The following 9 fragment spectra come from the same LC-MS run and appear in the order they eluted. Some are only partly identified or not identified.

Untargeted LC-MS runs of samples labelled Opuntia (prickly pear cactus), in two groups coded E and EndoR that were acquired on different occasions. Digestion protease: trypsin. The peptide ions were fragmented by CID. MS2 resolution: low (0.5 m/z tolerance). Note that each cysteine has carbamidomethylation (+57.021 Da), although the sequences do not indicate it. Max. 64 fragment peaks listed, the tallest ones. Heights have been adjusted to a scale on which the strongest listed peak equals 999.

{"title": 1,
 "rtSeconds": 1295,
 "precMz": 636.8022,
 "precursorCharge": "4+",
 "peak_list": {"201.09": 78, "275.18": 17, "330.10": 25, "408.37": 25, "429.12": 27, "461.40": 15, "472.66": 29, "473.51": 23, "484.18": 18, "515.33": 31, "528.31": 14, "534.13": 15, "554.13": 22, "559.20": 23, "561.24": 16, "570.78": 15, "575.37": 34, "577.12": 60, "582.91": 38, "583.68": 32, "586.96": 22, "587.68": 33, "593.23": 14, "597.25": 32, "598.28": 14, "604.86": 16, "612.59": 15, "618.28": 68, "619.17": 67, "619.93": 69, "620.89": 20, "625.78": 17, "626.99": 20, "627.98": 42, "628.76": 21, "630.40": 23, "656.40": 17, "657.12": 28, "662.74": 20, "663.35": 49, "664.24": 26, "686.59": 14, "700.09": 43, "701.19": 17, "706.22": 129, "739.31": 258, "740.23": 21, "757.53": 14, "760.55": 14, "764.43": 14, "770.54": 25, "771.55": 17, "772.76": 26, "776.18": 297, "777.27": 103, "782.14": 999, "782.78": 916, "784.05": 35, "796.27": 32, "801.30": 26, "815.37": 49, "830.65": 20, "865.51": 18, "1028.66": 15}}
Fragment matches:
- 739.31: y_19^3
- 782.14: y_20^3
- 201.09: b_2
- 330.10: b_3
- 429.12: b_4
- 776.18: y_20-H2O^3
Candidates:
  TVEVEEEEEPKEGDEKPEGEKK [0.90]

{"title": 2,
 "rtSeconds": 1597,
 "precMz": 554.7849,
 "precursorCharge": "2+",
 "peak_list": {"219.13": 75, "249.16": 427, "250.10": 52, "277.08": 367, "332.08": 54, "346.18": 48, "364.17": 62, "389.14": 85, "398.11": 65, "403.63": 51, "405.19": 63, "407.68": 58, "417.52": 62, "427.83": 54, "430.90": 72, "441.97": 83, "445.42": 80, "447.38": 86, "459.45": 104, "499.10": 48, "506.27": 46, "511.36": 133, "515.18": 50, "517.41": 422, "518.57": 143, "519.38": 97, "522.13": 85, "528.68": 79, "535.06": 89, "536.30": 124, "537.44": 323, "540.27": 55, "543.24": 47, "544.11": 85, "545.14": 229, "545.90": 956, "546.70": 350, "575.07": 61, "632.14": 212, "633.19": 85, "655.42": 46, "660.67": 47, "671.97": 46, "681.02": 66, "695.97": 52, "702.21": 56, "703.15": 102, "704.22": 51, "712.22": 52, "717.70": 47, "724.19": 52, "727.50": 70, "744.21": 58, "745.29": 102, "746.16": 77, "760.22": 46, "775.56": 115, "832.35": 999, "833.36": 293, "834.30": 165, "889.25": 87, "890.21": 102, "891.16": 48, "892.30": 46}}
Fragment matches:
- 332.08: y_3
- 389.14: y_4
- 632.14: y_6
- 745.29: y_7
- 832.35: y_8
- 277.08: b_2
- 364.17: b_3
- 346.18: b_3-H2O
- 702.21: b_6-H2O
- 760.22: b_7-NH3
- 249.16: a_2
- 545.90: p-H2O^2
- 633.19: y_6+i
- 833.36: y_8+i
Candidates:
  IYSINEGNAK [0.95]

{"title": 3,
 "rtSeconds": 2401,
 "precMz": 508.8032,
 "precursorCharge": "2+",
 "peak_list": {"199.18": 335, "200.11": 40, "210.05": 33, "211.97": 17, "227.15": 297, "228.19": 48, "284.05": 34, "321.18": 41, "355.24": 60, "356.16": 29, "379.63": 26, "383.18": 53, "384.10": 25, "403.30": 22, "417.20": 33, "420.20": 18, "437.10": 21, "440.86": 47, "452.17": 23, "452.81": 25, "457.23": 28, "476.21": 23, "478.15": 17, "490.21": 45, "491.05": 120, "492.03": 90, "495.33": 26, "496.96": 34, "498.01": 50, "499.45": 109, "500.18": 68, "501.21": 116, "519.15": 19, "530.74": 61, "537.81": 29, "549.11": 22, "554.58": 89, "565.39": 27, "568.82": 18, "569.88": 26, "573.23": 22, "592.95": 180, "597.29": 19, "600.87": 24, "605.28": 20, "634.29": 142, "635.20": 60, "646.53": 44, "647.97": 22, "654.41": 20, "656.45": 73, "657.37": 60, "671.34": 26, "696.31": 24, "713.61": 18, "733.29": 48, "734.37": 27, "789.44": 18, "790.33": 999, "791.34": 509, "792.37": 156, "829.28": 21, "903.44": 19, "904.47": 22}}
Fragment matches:
- 321.18: y_3
- 420.20: y_4
- 634.29: y_6
- 733.29: y_7
- 790.33: y_8
- 452.17: y_9^2
- 227.15: b_2
- 284.05: b_3
- 383.18: b_4
- 597.29: b_6
- 696.31: b_7
- 501.21: y_5-H2O
- 199.18: a_2
- 355.24: a_4
- 499.45: p-H2O^2
- 635.20: y_6+i
- 734.37: y_7+i
- 791.34: y_8+i
Candidates:
  IIGVDVVSSK [0.98]

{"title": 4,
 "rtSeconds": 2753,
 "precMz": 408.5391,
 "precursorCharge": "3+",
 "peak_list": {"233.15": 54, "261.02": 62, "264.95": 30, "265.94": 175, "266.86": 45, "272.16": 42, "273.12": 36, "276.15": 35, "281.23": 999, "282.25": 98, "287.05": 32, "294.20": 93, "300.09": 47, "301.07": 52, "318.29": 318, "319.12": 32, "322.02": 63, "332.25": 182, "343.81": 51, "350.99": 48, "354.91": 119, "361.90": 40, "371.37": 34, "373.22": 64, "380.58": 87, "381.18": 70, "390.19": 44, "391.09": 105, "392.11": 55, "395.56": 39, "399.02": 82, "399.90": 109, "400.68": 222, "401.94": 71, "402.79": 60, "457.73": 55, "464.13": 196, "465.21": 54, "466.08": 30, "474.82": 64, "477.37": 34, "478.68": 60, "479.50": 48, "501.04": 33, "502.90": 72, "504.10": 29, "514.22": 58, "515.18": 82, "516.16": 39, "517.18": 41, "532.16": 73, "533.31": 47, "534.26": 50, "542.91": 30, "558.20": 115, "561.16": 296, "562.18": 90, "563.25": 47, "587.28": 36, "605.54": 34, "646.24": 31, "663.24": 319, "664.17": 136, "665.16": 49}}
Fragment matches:
- 276.15: y_2
- 464.13: y_4
- 561.16: y_5
- 281.23: y_5^2
- 532.16: b_4
- 663.24: b_5
- 332.25: b_5^2
- 380.58: b_6^2
- 515.18: b_4-NH3
- 465.21: y_4+i
- 562.18: y_5+i
- 664.17: b_5+i
Candidates:
  IRFDMPGMTR [0.70]

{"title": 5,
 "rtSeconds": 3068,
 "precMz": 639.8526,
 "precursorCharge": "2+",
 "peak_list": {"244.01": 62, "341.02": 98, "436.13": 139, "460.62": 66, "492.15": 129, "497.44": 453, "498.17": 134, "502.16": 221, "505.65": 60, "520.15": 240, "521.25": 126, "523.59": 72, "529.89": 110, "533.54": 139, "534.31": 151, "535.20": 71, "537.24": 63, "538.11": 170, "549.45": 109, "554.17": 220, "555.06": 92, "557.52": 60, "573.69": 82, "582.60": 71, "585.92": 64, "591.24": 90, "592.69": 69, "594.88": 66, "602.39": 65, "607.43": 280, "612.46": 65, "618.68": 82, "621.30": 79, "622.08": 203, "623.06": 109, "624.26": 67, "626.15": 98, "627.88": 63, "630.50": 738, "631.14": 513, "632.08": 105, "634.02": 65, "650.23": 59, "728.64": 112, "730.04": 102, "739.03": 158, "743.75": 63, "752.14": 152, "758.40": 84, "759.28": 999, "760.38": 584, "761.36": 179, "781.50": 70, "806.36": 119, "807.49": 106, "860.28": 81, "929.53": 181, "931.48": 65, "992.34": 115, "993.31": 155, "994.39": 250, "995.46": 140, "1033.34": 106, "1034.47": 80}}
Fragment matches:
- 436.13: y_4
- 759.28: y_7
- 929.53: y_9
- 529.89: y_10^2
- 520.15: b_5
- 502.16: b_5-H2O
- 492.15: a_5
- 549.45: y_5 or y_11-H2O^2
- 630.50: p-H2O^2
- 760.38: y_7+i
Candidates:
  YGEGLPLITTSK [0.55]

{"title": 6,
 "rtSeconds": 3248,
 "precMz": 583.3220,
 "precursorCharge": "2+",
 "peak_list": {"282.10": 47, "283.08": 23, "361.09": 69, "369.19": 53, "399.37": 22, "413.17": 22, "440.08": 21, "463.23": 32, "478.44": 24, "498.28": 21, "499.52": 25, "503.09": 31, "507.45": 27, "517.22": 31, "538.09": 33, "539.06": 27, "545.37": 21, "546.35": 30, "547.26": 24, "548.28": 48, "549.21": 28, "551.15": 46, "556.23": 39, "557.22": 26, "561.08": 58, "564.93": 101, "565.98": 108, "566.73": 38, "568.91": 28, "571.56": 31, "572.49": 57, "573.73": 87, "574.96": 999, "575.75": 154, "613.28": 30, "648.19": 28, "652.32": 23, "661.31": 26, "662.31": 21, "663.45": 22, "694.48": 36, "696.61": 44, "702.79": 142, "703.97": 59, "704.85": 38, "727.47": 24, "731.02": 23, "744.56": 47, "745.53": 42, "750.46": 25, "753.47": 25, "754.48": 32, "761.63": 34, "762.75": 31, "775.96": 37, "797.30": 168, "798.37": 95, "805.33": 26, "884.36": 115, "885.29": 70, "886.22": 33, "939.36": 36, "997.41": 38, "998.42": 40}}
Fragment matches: no ion series assigned
Candidates: unknown

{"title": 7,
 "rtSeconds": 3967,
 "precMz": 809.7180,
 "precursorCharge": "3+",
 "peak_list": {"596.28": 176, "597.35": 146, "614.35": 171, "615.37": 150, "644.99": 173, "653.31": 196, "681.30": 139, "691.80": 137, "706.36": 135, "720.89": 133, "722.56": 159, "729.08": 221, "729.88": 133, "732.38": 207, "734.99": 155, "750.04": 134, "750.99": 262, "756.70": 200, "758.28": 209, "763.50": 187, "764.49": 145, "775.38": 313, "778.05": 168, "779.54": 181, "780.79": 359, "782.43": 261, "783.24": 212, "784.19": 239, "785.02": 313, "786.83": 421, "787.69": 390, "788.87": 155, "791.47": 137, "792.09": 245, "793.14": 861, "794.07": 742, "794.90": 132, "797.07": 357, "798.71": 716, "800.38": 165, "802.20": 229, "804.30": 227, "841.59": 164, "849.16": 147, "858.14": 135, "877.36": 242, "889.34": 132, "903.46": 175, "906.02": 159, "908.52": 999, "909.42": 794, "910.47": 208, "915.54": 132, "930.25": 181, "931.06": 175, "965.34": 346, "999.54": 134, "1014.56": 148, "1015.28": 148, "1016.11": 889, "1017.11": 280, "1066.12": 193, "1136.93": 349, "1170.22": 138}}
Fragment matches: no ion series assigned
Candidates: no peptide assigned

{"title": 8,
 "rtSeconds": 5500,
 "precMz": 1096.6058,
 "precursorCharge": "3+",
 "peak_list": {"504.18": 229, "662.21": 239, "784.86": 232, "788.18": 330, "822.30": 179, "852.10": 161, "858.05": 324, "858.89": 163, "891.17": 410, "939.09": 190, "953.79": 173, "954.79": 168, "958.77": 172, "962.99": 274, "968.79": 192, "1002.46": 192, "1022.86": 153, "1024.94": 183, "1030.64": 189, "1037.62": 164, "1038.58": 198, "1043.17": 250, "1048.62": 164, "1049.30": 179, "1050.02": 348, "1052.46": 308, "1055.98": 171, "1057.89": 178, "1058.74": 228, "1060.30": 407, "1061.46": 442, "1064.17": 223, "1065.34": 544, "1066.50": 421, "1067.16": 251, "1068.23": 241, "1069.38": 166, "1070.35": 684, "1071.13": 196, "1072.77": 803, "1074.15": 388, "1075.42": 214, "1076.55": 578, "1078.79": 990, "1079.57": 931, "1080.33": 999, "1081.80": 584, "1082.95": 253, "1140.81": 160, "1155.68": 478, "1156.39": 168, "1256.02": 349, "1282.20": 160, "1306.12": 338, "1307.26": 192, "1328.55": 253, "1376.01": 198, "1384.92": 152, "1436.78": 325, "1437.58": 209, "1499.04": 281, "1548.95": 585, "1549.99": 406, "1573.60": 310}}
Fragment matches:
- 822.30: y_7
- 1573.60: y_14
- 1030.64: y_19^2
- 1002.46: b_9
- 858.05: b_16^2
- 962.99: b_18^2
- 1140.81: b_21^2
Candidates:
  KALNYQVANIIASSIQPLQNLSVLNYVEGK [0.45]

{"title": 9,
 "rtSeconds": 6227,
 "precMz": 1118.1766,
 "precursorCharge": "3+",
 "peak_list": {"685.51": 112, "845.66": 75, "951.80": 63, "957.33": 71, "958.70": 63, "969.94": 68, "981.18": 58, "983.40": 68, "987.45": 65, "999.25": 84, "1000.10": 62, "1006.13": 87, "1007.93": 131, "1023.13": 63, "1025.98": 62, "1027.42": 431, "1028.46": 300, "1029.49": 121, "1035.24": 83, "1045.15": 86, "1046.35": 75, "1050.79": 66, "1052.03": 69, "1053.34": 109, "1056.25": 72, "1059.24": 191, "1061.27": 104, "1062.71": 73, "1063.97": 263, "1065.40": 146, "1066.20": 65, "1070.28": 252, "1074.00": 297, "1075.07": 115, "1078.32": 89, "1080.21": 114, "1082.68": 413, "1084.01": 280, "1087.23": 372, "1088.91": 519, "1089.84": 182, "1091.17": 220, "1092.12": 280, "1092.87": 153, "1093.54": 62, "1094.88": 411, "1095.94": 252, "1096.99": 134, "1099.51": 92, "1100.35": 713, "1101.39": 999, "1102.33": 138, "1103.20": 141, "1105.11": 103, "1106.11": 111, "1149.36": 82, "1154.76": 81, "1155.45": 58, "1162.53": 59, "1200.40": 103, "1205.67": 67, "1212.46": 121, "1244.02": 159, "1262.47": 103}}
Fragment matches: no ion series assigned
Candidates: none found